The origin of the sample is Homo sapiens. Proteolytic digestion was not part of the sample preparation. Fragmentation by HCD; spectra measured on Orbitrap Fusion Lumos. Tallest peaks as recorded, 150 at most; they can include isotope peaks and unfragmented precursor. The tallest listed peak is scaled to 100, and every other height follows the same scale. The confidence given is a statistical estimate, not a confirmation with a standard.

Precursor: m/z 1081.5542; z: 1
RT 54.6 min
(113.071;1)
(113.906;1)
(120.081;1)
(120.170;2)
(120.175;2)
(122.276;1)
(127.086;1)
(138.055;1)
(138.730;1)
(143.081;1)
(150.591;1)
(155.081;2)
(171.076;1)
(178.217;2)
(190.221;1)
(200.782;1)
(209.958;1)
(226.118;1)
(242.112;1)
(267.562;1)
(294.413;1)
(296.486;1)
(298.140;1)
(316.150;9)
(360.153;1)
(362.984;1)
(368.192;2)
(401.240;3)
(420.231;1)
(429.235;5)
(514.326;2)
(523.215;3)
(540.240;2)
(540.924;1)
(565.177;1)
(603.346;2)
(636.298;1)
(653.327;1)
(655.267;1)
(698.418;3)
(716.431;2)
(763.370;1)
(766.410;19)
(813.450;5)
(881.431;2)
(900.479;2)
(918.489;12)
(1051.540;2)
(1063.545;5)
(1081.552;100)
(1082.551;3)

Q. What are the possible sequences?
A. ISDLIRDSY
Confidence in the match: 0.99

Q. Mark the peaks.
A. [(316.150, "b3"), (401.240, "a4"), (429.235, "b4"), (523.215, "y4-NH3"), (540.240, "y4"), (636.298, "y5-NH3"), (653.327, "y5"), (698.418, "b6"), (766.410, "y6"), (813.450, "b7"), (881.431, "y7"), (900.479, "b8"), (1063.545, "parent-H2O"), (1081.552, "parent"), (1082.551, "parent isotope")]

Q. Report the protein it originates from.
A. TBC1 domain family member 8 (TBC1D8, O95759), residues 760 to 768.